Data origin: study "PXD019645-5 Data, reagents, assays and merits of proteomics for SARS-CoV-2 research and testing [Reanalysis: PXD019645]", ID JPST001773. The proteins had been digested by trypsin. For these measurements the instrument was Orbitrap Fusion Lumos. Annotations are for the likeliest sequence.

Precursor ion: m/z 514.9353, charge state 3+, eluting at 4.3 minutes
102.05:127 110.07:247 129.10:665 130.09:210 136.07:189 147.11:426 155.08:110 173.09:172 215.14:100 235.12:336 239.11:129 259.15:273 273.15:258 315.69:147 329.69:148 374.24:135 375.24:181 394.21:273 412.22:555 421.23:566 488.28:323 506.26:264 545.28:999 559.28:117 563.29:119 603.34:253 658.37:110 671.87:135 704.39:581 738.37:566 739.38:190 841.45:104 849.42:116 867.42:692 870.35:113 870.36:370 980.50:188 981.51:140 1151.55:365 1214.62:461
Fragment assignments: a1 (102.05), immonium H (110.07), y1-18 (129.10), y1-17 (130.09), immonium Y (136.07), y1 (147.11), a2 (173.09), int(PH) (235.12), b5-18^2 (273.15), b6-18^2 (329.69), y4 (374.24), b7-18^2 (394.21), y5 (488.28), b5-18 (545.28), y10^2 (559.28), b5 (563.29), b6-18 (658.37), y12^2 (671.87), y7 (738.37), y8-18 (849.42), y8 (867.42), y9 (980.50), b10-18 (1151.55), y11 (1214.62)
Candidates:
1. EAKPHLESYNAGVK, probability 99%
Modified residues: none; Formula: C68H107N19O22; Error: +0.2 ppm; Backbone bonds with an ion: 9 of 13